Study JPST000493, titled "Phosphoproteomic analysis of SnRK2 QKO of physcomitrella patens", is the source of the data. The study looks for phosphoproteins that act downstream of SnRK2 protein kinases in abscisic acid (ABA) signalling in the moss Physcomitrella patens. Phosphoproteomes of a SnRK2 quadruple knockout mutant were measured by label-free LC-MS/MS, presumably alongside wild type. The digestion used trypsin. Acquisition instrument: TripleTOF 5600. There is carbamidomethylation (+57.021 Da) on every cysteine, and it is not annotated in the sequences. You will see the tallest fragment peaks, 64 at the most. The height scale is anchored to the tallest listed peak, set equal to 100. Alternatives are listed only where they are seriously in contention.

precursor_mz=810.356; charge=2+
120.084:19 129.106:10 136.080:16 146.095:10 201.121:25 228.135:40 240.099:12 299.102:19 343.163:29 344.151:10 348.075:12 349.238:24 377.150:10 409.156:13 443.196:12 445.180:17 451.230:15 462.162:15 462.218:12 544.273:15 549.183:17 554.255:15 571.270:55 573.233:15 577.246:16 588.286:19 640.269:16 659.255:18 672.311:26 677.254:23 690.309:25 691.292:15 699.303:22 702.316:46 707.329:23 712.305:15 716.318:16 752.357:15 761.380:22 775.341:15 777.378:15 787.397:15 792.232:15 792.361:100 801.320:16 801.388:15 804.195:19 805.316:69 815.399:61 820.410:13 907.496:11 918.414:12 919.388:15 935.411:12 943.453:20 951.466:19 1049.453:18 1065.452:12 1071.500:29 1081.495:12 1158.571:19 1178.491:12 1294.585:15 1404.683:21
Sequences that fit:
1) NLDIDMIQQSYT[+79.9663]V (low)
2) NLDVEMIQQSYT[+79.9663]V (low)
Observed mass: 1618.697 Da
Peak identities for the leading candidate:
y2-H3PO4 201.121
b2 228.135
y2 299.102
b3 343.163
y3 462.162
b5-NH3 554.255
b5 571.270
y5-H2O 659.255
y5 677.254
b6 702.316
y6-H3PO4 707.329
precursor-H3PO4²⁺ 761.380
y6 805.316
b7 815.399
y7-H3PO4 820.410
y7 918.414
b8 943.453
y8-H3PO4 951.466
y8 1049.453
b9 1071.500
y11-H3PO4 1294.585